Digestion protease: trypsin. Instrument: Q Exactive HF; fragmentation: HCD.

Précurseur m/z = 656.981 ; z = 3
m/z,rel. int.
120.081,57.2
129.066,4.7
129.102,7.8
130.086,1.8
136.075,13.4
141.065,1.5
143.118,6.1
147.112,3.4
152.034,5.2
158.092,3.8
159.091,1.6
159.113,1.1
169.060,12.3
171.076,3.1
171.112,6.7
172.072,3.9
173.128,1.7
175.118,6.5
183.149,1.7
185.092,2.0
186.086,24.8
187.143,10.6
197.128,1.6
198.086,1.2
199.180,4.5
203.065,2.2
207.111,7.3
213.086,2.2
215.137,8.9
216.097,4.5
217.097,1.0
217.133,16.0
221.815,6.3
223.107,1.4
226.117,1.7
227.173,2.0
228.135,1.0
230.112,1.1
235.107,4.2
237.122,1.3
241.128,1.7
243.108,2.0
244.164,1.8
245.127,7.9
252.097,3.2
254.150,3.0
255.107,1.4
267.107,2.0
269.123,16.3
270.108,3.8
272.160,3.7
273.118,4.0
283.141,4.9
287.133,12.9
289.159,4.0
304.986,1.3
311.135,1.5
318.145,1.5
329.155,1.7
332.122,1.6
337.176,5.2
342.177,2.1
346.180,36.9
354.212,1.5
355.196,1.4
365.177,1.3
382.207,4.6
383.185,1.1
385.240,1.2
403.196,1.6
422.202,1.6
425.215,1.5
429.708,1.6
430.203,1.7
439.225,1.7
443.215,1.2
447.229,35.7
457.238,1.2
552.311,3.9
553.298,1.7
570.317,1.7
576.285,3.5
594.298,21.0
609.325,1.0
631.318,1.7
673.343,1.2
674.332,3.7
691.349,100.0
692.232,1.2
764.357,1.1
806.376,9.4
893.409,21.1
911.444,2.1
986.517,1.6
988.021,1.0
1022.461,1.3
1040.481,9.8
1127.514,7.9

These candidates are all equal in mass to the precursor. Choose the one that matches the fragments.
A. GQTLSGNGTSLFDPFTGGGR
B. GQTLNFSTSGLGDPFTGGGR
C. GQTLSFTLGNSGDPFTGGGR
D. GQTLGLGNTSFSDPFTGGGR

Answer: D
Tally of matched b and y ions: 9 for A, 9 for B, 9 for C and 14 for D.

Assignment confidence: 99%
Annotated peaks:
- immonium F, 120.081
- internal-LG-CO, 143.118
- a2, 158.092
- b2-NH3, 169.060
- internal-LG, 171.112
- internal-GN, 172.072
- y1, 175.118
- internal-DP-CO, 185.092
- b2, 186.086
- internal-TL-CO, 187.143
- internal-TL-H2O, 197.128
- internal-NT-H2O, 198.086
- internal-SD, 203.065
- internal-SF-CO, 207.111
- internal-DP, 213.086
- internal-TL, 215.137
- internal-NT, 216.097
- internal-SF-H2O, 217.097
- internal-PF-CO, 217.133
- internal-GLG, 228.135
- internal-QT, 230.112
- internal-SF, 235.107
- internal-PF, 245.127
- internal-TLG-H2O, 254.150
- internal-GNT-H2O, 255.107
- b3-H2O, 269.123
- b3-NH3, 270.108
- internal-TLG, 272.160
- internal-GNT, 273.118
- b3, 287.133
- y3, 289.159
- y4-NH3, 329.155
- y7-H2O++, 337.176
- internal-GLGN, 342.177
- y4, 346.180
- b4-H2O, 382.207
- internal-TLGL, 385.240
- internal-PFTG, 403.196
- y5-NH3, 430.203
- b5-H2O, 439.225
- y5, 447.229
- b5, 457.238
- b6-H2O, 552.311
- b6-NH3, 553.298
- b6, 570.317
- y6-H2O, 576.285
- y6, 594.298
- b7-H2O, 609.325
- y7-H2O, 673.343
- y7, 691.349
- y8, 806.376
- y9, 893.409
- b10-H2O, 911.444
- y10-H2O, 1022.461
- y10, 1040.481
- y11, 1127.514